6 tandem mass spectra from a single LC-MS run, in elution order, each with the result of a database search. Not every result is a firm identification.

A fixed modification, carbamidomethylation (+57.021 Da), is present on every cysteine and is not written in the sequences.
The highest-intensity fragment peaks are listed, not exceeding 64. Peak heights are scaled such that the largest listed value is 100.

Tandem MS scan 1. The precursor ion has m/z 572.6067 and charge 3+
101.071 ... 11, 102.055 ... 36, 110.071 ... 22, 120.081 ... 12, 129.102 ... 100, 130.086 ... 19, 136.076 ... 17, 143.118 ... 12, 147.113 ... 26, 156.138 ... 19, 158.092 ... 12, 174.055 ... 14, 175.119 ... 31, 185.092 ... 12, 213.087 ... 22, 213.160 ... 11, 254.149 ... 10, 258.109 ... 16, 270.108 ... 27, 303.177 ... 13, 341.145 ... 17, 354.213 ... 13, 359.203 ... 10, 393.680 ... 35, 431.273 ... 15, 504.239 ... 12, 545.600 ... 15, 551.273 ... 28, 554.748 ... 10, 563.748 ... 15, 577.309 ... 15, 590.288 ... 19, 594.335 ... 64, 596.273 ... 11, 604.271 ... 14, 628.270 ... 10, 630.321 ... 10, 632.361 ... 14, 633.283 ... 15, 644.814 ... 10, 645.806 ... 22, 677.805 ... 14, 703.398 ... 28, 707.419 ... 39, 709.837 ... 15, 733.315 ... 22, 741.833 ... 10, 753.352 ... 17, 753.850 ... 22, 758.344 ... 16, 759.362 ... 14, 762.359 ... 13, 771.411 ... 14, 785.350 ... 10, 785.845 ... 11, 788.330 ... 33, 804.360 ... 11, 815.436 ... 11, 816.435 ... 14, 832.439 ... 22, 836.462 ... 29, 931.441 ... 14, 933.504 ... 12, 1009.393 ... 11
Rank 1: KW[+31.9898]QEEM[+15.9949]ELYRQK (confidence 0.85)
Annotated peaks: 101.071 [immonium Q] | 102.055 [immonium E] | 129.102 [y1-18] | 130.086 [y1-17] | 136.076 [immonium Y] | 147.113 [y1] | 354.213 [y5^2] | 431.273 [y3] | 551.273 [parent-64^3] | 577.309 [y4-17] | 594.335 [y4] | 604.271 [b4] | 707.419 [y5] | 733.315 [b5] | 785.350 [b11^2] | 785.845 [y11-17^2] | 836.462 [y6] | 1009.393 [b7]

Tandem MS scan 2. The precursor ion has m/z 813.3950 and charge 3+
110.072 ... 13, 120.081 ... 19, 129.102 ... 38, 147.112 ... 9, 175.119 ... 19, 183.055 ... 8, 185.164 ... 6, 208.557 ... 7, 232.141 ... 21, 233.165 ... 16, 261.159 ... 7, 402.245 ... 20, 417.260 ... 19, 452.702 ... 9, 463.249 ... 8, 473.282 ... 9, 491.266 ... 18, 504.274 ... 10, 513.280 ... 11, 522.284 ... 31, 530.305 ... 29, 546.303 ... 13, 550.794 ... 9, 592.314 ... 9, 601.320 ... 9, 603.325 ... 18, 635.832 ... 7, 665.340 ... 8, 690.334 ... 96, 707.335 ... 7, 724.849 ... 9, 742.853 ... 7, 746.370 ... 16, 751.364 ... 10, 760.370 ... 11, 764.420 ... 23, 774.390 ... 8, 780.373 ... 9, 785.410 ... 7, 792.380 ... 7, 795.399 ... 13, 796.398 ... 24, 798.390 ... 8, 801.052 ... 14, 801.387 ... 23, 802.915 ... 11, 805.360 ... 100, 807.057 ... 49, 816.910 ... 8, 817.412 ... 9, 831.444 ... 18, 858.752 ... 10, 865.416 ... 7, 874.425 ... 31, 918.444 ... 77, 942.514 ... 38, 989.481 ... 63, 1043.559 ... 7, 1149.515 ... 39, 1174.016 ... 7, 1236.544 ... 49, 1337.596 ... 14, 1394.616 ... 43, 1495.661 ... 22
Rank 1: FLREGPNKTGTSCALDCGAGIGR as its M+1 isotope (confidence 0.99)
Annotated peaks: 120.081 [immonium F] | 175.119 [y1] | 232.141 [y2] | 233.165 [a2] | 261.159 [b2] | 402.245 [y4] | 417.260 [b3] | 463.249 [b8-17^2] | 473.282 [y5] | 513.280 [y6-17] | 522.284 [b9^2] | 530.305 [y6] | 546.303 [b4] | 550.794 [b10^2] | 592.314 [b11-18^2] | 601.320 [b11^2] | 603.325 [b5] | 635.832 [b12-18^2] | 690.334 [y7] | 724.849 [b13^2] | 751.364 [b14-18^2] | 760.370 [b14^2] | 805.360 [y8] | 807.057 [parent-18^3] | 816.910 [b15^2] | 817.412 [b15^2 isotope] | 865.416 [b16-18^2] | 874.425 [b16^2] | 918.444 [y9] | 942.514 [b8] | 989.481 [y10] | 1043.559 [b9] | 1149.515 [y11] | 1236.544 [y12] | 1337.596 [y13] | 1394.616 [y14] | 1495.661 [y15]

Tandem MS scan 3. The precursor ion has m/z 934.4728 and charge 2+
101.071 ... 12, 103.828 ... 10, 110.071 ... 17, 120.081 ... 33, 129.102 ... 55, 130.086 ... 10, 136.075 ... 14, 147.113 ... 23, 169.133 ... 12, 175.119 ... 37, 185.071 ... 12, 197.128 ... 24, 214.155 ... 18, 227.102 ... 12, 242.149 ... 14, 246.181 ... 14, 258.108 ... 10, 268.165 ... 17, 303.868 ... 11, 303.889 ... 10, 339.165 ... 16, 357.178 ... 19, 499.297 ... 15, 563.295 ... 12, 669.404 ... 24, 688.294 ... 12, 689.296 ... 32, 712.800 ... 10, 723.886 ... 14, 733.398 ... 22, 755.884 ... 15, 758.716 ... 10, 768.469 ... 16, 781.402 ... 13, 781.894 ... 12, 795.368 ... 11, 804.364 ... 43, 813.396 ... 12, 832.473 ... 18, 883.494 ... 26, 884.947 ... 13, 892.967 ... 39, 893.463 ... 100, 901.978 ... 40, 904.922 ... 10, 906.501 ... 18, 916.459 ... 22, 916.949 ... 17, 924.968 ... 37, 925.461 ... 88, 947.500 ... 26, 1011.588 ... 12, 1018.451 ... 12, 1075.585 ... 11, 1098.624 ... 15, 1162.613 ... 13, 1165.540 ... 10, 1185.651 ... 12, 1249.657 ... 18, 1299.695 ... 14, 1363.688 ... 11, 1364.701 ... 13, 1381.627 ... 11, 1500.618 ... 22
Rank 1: QLDFNSSKDVAVM[+15.9949]QLR as its M+1 isotope (confidence 0.99)
Annotated peaks: 101.071 [a1] | 120.081 [immonium F] | 175.119 [y1] | 214.155 [a2] | 242.149 [b2] | 339.165 [b3-18] | 357.178 [b3] | 499.297 [y4-64] | 563.295 [y4] | 669.404 [y6-64] | 688.294 [b6-17] | 689.296 [b6-17 isotope] | 723.886 [y13-64^2] | 733.398 [y6] | 755.884 [y13^2] | 768.469 [y7-64] | 781.402 [y14-64^2] | 813.396 [y14^2] | 832.473 [y7] | 883.494 [y8-64] | 924.968 [parent-18^2] | 925.461 [parent-17^2] | 947.500 [y8] | 1011.588 [y9-64] | 1018.451 [b9-17] | 1075.585 [y9] | 1098.624 [y10-64] | 1162.613 [y10] | 1185.651 [y11-64] | 1249.657 [y11] | 1299.695 [y12-64] | 1363.688 [y12] | 1364.701 [y12 isotope]

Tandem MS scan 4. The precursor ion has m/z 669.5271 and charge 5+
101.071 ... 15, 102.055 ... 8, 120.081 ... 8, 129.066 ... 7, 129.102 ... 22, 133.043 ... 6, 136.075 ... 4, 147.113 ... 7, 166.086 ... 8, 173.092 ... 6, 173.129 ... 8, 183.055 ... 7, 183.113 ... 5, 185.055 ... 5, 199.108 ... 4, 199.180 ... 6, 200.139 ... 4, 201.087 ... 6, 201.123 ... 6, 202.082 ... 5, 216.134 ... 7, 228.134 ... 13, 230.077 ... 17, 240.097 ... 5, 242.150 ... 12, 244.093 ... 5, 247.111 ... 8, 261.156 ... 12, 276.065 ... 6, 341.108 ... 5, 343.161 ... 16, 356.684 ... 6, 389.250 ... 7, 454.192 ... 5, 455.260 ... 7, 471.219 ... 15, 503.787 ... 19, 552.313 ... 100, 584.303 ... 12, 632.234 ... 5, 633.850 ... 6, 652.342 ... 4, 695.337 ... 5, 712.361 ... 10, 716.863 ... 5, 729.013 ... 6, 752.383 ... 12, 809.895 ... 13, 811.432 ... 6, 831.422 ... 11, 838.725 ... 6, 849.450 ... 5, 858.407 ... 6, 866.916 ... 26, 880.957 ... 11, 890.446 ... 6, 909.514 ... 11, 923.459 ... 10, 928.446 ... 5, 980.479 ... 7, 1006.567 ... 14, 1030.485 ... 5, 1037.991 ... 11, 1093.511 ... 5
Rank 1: NDLQLQVQAEQDNLNDAEERCDQLIKNK as its M+2 isotope (confidence 0.95)
Annotated peaks: 101.071 [immonium Q] | 102.055 [immonium E] | 129.102 [y1-18] | 133.043 [immonium C(cam)] | 147.113 [y1] | 202.082 [a2] | 230.077 [b2] | 261.156 [y2] | 343.161 [b3] | 389.250 [y3] | 454.192 [b4-17] | 471.219 [b4] | 584.303 [b5] | 652.342 [y10^2] | 695.337 [b6-17] | 712.361 [b6] | 716.863 [y11^2] | 752.383 [y12^2] | 809.895 [y13^2] | 811.432 [b7] | 858.407 [y14-17^2] | 866.916 [y14^2] | 923.459 [y15^2] | 980.479 [y16^2] | 1037.991 [y17^2] | 1093.511 [y18-17^2]

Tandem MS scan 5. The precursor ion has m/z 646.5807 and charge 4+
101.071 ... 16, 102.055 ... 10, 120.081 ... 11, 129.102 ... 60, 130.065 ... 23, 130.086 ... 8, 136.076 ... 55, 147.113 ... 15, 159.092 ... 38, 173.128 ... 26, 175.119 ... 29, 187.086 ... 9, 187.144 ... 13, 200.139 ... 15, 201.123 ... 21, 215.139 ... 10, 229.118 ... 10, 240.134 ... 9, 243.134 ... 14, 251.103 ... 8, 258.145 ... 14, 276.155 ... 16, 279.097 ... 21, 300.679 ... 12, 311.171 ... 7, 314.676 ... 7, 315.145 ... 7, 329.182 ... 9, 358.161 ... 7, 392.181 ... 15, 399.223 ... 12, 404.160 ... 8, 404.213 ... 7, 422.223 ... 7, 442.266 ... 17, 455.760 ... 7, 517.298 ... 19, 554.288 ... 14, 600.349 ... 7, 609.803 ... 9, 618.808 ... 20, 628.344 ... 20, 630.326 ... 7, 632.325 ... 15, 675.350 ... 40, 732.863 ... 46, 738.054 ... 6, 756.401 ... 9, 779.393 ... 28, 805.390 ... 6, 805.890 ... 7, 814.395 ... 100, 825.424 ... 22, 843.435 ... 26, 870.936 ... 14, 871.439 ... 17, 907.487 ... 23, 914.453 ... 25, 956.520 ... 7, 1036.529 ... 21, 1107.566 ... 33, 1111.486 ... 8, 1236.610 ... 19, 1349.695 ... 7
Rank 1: AKELWQSIYN[+0.9840]LEAEKFDLQEK (confidence 0.99)
Annotated peaks: 101.071 [immonium Q] | 102.055 [immonium E] | 120.081 [immonium F] | 129.102 [y1-18] | 130.086 [y1-17] | 136.076 [immonium Y] | 147.113 [y1] | 159.092 [immonium W] | 173.128 [internal SI-28] | 200.139 [b2] | 201.123 [internal SI] | 215.139 [internal EL-28] | 229.118 [internal N[+0.9840]L] | 243.134 [internal EL] | 251.103 [internal YN[+0.9840]-28] | 258.145 [y2-18] | 276.155 [y2] | 279.097 [internal YN[+0.9840]] | 311.171 [b3-18] | 314.676 [b5^2] | 315.145 [internal WQ] | 329.182 [b3] | 358.161 [internal N[+0.9840]LE] | 392.181 [internal IYN[+0.9840]] | 404.213 [y3] | 422.223 [b7^2] | 442.266 [b4] | 517.298 [y4] | 554.288 [y9^2] | 600.349 [a5] | 609.803 [y10-18^2] | 618.808 [y10^2] | 628.344 [b5] | 632.325 [y5] | 675.350 [y11^2] | 732.863 [y12^2] | 756.401 [b6] | 779.393 [y6] | 805.390 [y13-18^2] | 805.890 [y13-17^2] | 814.395 [y13^2] | 825.424 [b7-18] | 843.435 [b7] | 870.936 [y14^2] | 871.439 [y14^2 isotope] | 907.487 [y7] | 914.453 [y15^2] | 956.520 [b8] | 1036.529 [y8] | 1107.566 [y9] | 1236.610 [y10] | 1349.695 [y11]

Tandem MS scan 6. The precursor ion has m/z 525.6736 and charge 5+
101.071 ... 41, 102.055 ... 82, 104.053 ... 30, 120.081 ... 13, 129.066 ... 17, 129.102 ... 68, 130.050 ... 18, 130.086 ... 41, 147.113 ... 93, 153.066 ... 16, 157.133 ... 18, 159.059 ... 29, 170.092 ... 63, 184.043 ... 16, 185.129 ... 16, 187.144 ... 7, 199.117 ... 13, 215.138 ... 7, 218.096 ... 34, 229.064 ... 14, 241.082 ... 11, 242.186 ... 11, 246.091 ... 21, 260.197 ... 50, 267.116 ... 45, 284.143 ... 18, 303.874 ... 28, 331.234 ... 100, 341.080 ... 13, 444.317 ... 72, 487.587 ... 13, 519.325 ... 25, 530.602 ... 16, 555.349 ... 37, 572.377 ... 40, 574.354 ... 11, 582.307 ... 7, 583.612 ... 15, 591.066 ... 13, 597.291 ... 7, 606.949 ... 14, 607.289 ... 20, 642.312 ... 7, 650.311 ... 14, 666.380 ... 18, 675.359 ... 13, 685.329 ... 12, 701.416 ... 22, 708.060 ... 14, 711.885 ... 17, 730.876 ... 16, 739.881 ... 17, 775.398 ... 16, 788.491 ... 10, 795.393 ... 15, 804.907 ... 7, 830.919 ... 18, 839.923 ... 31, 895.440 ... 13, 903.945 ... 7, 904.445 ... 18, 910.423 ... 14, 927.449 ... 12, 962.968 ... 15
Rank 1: NMEQ[+0.9840]TIKDLQHRLDEAEQIALK (confidence 0.45) / NMEQTIKDLQ[+0.9840]HRLDEAEQIALK (confidence 0.35)
The fragments leave the site open.
Annotated peaks for the first candidate: 101.071 [immonium Q] | 102.055 [immonium E] | 104.053 [immonium M] | 129.102 [y1-18] | 130.086 [y1-17] | 147.113 [y1] | 218.096 [a2] | 229.064 [b2-17] | 242.186 [y2-18] | 246.091 [b2] | 260.197 [y2] | 331.234 [y3] | 444.317 [y4] | 555.349 [y5-17] | 572.377 [y5] | 701.416 [y6] | 711.885 [y12^2] | 804.907 [b13^2]

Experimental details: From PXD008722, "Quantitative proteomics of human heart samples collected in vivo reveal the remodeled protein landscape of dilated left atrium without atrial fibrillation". Sample: Homo sapiens. Sample conditions: material: right atrium biopsy; clinical group: mitral valve regurgitation; fraction: 10. Digestion: trypsin. How were the spectra acquired? On Q Exactive, using HCD.